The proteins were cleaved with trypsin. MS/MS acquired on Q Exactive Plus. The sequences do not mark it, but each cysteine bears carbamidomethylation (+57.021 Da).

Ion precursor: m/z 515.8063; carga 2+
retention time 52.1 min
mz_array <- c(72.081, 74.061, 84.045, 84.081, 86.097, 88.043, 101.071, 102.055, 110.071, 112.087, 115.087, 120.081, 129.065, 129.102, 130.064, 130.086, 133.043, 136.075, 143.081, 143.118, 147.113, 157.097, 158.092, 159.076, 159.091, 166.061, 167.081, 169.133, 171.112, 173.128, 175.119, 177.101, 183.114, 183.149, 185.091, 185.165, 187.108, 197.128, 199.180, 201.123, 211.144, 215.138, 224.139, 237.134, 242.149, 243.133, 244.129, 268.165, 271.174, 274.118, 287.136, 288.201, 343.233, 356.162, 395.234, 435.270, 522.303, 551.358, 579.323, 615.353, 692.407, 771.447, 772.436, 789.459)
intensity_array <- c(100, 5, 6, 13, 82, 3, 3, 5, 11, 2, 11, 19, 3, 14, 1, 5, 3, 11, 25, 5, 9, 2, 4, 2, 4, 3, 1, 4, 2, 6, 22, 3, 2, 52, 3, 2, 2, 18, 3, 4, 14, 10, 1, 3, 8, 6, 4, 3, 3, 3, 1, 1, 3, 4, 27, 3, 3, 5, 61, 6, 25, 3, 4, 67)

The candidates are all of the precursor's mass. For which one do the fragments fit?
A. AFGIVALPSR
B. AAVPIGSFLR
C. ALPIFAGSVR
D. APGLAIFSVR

B fits best. Matched b and y ion counts: 1 for A, 10 for B, 1 for C and 2 for D.

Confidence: confident, 99%
Peak identities: 72.081 (immonium V), 86.097 (immonium L/I), 112.087 (immonium R-NH3), 115.087 (a2), 120.081 (immonium F), 143.081 (b2), 143.118 (int(AV-CO)), 158.092 (y1-NH3), 169.133 (int(VP-CO)), 171.112 (int(AV)), 175.119 (y1), 183.149 (int(PI-CO)), 197.128 (int(VP)), 211.144 (int(PI)), 224.139 (b3-H2O), 242.149 (b3), 268.165 (int(AVP)), 271.174 (y2-NH3), 288.201 (y2), 395.234 (y7 2+), 435.270 (y3), 522.303 (y4), 579.323 (y5), 692.407 (y6), 771.447 (y7-H2O), 772.436 (y7-NH3), 789.459 (y7)